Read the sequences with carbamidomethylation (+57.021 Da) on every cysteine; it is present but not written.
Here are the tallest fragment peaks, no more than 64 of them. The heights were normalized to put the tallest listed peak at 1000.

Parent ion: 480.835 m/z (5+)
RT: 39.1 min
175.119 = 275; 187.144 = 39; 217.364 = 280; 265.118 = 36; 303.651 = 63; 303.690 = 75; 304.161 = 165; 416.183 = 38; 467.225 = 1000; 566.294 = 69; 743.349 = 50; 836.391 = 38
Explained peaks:
175.12 y1
304.16 y2
467.23 y3
566.29 y4
743.35 b7
ID: GVVEDKDTKNHFATEYVYER (90%)
Chemical formula: C106H158N28O36; Calculated monoisotopic mass: 2399.1394 Da; Share of listed intensity explained: 73%; Bond coverage: 5 of 19; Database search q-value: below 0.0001; Neutral mass: 2399.139 Da

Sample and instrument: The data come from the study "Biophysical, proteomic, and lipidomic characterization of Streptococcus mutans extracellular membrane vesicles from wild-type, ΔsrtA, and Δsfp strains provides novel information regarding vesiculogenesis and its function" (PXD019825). The sample material stems from Streptococcus mutans serotype C. The sample: material: cytoplasmic membrane; medium: Terleckyj defined medium; genotype: wild type. Peptides were produced with trypsin as the protease. Measurements were performed with Q Exactive HF as the instrument.